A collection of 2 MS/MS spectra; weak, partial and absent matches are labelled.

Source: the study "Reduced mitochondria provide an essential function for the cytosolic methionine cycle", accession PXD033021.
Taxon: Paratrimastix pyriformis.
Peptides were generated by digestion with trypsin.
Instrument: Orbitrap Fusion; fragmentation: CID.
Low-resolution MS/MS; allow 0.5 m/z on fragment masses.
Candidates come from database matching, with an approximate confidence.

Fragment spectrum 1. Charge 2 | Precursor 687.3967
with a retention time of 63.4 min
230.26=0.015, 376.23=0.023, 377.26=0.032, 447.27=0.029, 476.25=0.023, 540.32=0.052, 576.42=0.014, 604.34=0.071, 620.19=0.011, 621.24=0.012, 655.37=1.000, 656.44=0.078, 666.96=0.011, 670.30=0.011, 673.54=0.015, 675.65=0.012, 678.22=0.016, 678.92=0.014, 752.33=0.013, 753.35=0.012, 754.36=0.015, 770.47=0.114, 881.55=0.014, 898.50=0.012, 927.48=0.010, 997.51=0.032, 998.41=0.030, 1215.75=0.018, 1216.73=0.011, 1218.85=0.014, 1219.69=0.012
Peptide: (+229.16)-M(+15.99)VQPPEAK(+229.16)
Match confidence: 99%
Molecular formula: C55[13C]8H106N12[15N]2O17S
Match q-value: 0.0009
Precursor neutral mass: 1372.779 Da
Ions assigned:
* 376.23 = y1
* 447.27 = y2
* 770.47 = y5
* 997.51 = y7
* 377.26 = b1
* 476.25 = b2
* 604.34 = b3
* 927.48 = b6
* 655.37 = y4-H2O

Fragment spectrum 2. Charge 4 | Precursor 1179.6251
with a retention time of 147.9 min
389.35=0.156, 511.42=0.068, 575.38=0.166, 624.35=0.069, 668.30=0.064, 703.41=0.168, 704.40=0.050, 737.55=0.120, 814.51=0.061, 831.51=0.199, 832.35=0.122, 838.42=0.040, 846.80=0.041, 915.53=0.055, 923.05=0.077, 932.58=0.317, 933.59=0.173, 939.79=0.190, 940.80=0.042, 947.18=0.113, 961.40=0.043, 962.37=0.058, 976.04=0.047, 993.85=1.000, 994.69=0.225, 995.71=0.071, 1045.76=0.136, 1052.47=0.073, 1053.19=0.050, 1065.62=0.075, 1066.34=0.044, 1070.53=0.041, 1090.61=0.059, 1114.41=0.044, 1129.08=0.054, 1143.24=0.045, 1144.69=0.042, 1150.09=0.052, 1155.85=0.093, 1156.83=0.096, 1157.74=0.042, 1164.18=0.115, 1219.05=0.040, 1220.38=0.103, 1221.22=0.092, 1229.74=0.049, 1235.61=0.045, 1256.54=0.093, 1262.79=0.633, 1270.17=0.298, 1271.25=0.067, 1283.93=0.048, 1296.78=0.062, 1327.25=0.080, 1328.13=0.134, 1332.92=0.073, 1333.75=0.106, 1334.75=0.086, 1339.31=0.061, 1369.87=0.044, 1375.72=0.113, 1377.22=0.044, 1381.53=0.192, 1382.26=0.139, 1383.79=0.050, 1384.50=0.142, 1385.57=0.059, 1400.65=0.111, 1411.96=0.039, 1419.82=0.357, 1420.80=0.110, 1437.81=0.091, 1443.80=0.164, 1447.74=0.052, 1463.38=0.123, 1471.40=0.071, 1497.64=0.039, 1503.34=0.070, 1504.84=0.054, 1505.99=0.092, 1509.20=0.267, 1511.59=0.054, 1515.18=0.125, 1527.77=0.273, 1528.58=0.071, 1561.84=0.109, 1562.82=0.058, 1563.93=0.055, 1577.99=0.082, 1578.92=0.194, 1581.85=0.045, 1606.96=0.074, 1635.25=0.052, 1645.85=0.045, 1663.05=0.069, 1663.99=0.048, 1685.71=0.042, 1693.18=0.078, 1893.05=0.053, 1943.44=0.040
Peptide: (+229.16)-APILITTPM(+15.99)VQSMK(+229.16)PGSVIVDLASETGGNC(+57.02)QLTQQGETIR
Match confidence: 60%
Lower-ranked matches: (+229.16)-APILITTPMVQSM(+15.99)K(+229.16)PGSVIVDLASETGGNC(+57.02)QLTQQGETIR (40%)
Same sequence; the site is what is uncertain.
Precursor neutral mass: 4714.471 Da
Ions assigned (top candidate):
* 389.35 = y3
* 575.38 = y5
* 703.41 = y6
* 831.51 = y7
* 932.58 = y8
* 1045.76 = y9
* 1333.75 = y11
* 1447.74 = y12
* 1504.84 = y13
* 1561.84 = y14
* 511.42 = b3
* 737.55 = b5
* 939.79 = b7
* 993.85 = b14^2
* 1220.38 = b19^2
* 1270.17 = b20^2
* 1383.79 = b22^2
* 1419.82 = b23^2
* 1527.77 = b25^2
* 1577.99 = b26^2
* 814.51 = y7-NH3
* 915.53 = y8-NH3
* 1645.85 = y15-NH3
* 704.40 = y6 13C
* 832.35 = y7 13C
* 933.59 = y8 13C
* 940.80 = b7 13C
* 1334.75 = y11 13C
* 1562.82 = y14 13C